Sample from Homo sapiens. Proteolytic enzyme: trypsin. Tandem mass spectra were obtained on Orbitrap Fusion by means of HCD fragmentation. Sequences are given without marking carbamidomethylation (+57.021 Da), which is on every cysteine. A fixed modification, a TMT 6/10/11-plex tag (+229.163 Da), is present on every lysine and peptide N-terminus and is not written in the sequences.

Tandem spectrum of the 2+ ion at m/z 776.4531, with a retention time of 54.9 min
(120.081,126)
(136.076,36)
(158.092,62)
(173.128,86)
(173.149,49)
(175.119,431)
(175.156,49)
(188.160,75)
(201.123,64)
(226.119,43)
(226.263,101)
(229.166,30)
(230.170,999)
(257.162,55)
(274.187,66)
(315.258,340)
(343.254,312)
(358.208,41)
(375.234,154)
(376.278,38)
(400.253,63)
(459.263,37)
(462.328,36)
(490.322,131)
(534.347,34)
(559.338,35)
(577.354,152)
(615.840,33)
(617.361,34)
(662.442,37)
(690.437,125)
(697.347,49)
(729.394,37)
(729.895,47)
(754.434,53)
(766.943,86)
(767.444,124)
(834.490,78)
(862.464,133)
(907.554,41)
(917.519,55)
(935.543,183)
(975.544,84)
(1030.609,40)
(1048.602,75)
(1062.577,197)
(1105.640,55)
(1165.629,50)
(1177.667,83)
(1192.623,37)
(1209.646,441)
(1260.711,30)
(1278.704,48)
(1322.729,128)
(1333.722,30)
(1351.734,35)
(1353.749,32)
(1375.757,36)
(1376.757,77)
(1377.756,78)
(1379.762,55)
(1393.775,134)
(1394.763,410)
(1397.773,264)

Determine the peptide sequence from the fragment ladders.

The precursor at m/z 776.4531, charge 2+, has a neutral mass of 1550.892 Da.

y ladder as read from the C-terminus, with water plus a proton (19.018) as the base:
y1 175.119: +156.101 = R
y2 274.187: +99.068 = V
y3 375.234: +101.047 = T
y5 617.361: +242.127 = possibly E + L/I
y? 862.464: +245.103 = possibly M + N
y? 975.544: +113.080 = L/I
y? 1062.577: +87.033 = S
y? 1209.646: +147.069 = F
Gap from the last y ion to MH+: 342.25 = L/I with the terminal +229.16

Beginning at a proton (1.007), read the b ions from the N-terminus:
b1 343.254: +342.247 = L/I with the terminal +229.16
b2 490.322: +147.068 = F
b3 577.354: +87.032 = S
b4 690.437: +113.083 = L/I
b6 834.490: +144.053 = possibly G + S
b7 935.543: +101.053 = T
b9 1177.667: +242.124 = possibly E + L/I
b10 1278.704: +101.037 = T
Step from the final b ion to the whole peptide (MH+ - H2O): 255.18 = possibly R + V

That gives LFSL<144.053>T<242.124>TVR; these steps do not settle the rest. Read L as L or I.

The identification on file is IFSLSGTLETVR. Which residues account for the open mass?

144.053 = SG (calculated 144.053)
242.124 = LE (calculated 242.127)
Total: 1550.887 Da calculated, 1550.892 Da from the precursor.

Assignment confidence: secure
Assigned peaks:
120.081	imm. F
158.092	y1-NH3
173.128	internal-SL-CO
175.119	y1
201.123	internal-SL
230.170	tag ion
257.162	y2-NH3
274.187	y2
315.258	a1
343.254	b1
358.208	y3-NH3
375.234	y3
462.328	a2
490.322	b2
559.338	b3-H2O
577.354	b3
617.361	y5
662.442	a4
690.437	b4
767.444	prec-H2O(2+)
834.490	b6
862.464	y8
917.519	b7-H2O
935.543	b7
975.544	y9
1030.609	b8-H2O
1062.577	y10
1177.667	b9
1192.623	y11-NH3
1209.646	y11
1260.711	b10-H2O
1278.704	b10